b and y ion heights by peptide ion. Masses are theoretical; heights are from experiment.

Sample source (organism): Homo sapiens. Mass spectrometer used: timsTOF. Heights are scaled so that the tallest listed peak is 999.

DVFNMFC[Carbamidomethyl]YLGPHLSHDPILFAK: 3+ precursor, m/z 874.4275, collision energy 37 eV
215.1026|183 "b2"
362.1711|176 "b3"
365.2183|111 "y3"
470.7662|194 "y8++"
476.2140|495 "b4"
478.3024|395 "y4"
607.2545|999 "b5"
687.8801|342 "y12++"
688.4392|187 "y6"
716.3908|275 "y13++"
754.3229|155 "b6"
772.9328|266 "y14++"
854.4645|213 "y15++"
909.9081|185 "b15++"
914.3535|125 "b7"
934.4798|264 "y16++"
940.5251|69 "y8"
967.4216|162 "b16++"
1008.0140|377 "y17++"
1027.5571|266 "y9"
1073.5343|308 "y18++"
1077.4169|139 "b8"
1129.0321|231 "b19++"
1130.5558|97 "y19++"
1202.5663|222 "b20++"
1204.0900|180 "y20++"
1277.7001|132 "y11"

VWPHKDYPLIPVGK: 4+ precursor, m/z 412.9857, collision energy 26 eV
286.1550|718 "b2"
303.2027|999 "y3"
383.2078|429 "b3"
400.2554|687 "y4"
501.2870|406 "y9++"
512.2560|421 "b8++"
513.3395|492 "y5"
520.2667|421 "b4"
625.3400|328 "b10++"
763.3886|663 "b6"
926.4519|796 "b7"

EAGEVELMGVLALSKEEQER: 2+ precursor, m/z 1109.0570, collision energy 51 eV
387.1510|999 "b4"
690.3053|356 "y5"
905.4323|223 "y7"
916.4081|426 "b9"
1018.5164|280 "y8"
1089.5535|566 "y9"
1199.5977|477 "b12"
1358.7274|235 "y12"

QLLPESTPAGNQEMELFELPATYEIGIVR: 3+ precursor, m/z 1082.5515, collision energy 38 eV
355.2340|831 "b3"
559.8138|719 "y10++"
616.3559|959 "y11++"
754.4114|600 "y13++"
769.4091|743 "b7"
1118.6205|615 "y10"
1126.5670|999 "y19++"
1231.7045|448 "y11"
1236.6219|535 "b12"
1239.1227|943 "y22++"
1625.7476|615 "b15"